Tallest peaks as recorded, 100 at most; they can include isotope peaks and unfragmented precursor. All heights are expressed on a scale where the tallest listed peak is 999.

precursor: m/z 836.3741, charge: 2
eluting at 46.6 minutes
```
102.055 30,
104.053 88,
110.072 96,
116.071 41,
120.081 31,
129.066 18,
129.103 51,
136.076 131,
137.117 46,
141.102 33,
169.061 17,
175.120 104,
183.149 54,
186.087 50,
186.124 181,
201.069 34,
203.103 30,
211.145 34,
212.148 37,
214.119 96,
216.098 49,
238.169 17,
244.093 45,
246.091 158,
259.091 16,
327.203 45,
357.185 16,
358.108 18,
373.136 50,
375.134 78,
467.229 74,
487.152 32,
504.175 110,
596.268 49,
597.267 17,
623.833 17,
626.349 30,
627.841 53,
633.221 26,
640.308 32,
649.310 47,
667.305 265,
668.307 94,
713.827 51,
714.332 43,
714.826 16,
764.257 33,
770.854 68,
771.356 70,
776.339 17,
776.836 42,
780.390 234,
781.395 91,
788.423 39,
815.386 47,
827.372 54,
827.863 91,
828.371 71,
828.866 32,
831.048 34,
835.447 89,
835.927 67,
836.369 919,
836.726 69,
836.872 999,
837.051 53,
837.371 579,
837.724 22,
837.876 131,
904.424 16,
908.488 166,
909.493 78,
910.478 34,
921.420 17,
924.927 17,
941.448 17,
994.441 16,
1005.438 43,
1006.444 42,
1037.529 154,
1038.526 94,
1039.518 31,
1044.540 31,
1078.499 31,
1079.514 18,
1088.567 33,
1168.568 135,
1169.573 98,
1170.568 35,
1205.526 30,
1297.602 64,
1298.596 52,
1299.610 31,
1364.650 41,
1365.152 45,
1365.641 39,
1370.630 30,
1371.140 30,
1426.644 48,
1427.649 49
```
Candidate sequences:
* MNEEMEKIAEYER - 0.99
PTMs: none
Molecular formula: C69H110N18O26S2
Monoisotopic mass: 1670.7280 Da
Precursor error: +3.4 ppm
Explained intensity: 75%
Organism: Homo sapiens
Neutral mass: 1670.734 Da
Stretches of unproven order: Y11-E12
Peak identities:
- imm E, 102.06
- imm M, 104.05
- imm Y, 136.08
- y1, 175.12
- internal NE-CO, 216.10
- internal NE, 244.09
- b2, 246.09
- internal EE, 259.09
- b3-NH3, 358.11
- internal NEE, 373.14
- b3, 375.13
- y3, 467.23
- b4-NH3, 487.15
- b4, 504.18
- y4, 596.27
- y4 isotope, 597.27
- y10-H2O^2+, 640.31
- y10^2+, 649.31
- y5, 667.31
- y5 isotope, 668.31
- y11^2+, 713.83
- y11^2+ isotope, 714.33
- b6, 764.26
- y12^2+, 770.85
- y12^2+ isotope, 771.36
- y6, 780.39
- y6 isotope, 781.40
- precursor-H2O^2+, 827.37
- precursor-NH3^2+, 827.86
- precursor-NH3^2+ isotope, 828.37
- precursor-NH3^2+ 2nd isotope, 828.87
- precursor^2+, 836.37
- precursor^2+ isotope, 836.87
- precursor^2+ 2nd isotope, 837.37
- precursor^2+ 3rd isotope, 837.88
- y7, 908.49
- y7 isotope, 909.49
- b8, 1005.44
- b8 isotope, 1006.44
- y8, 1037.53
- y8 isotope, 1038.53
- y9, 1168.57
- y9 isotope, 1169.57
- y9 2nd isotope, 1170.57
- b10, 1205.53
- y10, 1297.60
- y10 isotope, 1298.60
- y10 2nd isotope, 1299.61
- y11, 1426.64
- y11 isotope, 1427.65

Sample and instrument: Sample from Homo sapiens. Sample conditions: extract: whole proteome; method: triplex SILAC (light/medium/heavy), basic reversed-phase fractionation, Q Exactive; silac mix: light DMSO, medium lenalidomide 1 uM, heavy lenalidomide 10 uM; fraction: 11. Protease: trypsin. Precursor fragmentation: HCD.